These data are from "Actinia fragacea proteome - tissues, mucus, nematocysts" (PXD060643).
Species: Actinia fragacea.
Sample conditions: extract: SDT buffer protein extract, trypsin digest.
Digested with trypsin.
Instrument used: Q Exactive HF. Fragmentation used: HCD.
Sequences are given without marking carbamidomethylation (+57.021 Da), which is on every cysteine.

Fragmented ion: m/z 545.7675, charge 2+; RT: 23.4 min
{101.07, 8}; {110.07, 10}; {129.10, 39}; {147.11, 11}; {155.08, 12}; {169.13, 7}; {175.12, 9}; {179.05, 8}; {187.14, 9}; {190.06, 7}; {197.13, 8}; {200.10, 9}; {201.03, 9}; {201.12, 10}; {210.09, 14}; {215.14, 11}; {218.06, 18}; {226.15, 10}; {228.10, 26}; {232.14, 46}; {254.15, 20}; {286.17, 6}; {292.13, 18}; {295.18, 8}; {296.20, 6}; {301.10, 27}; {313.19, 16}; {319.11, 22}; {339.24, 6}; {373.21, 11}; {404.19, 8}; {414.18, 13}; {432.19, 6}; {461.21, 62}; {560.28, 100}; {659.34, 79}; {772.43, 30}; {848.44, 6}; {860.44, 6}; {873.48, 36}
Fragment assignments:
560.28,y6
659.34,y7
461.21,y5
232.14,y2
873.48,y9
772.43,y8
301.10,b3-18
319.11,b3
218.06,b2
313.19,int(VVGG)
414.18,b4-18
215.14,int(TL)
187.14,int(TL-28)
175.12,y1
404.19,y4
197.13,int(TL-18)
190.06,a2
432.19,b4
Proposed sequence: GCTLVVGGDGR
Confidence: secure, 99%
Formula: C43H75N15O16S
Calculated mass: 1089.5237 Da
Mass error: -3.0 ppm
Matched intensity: 66%
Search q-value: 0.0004
From protein: phosphoglucomutase (alpha-D-glucose-1,6-bisphosphate-dependent) (LOC116307973, A0A6P8J8R7)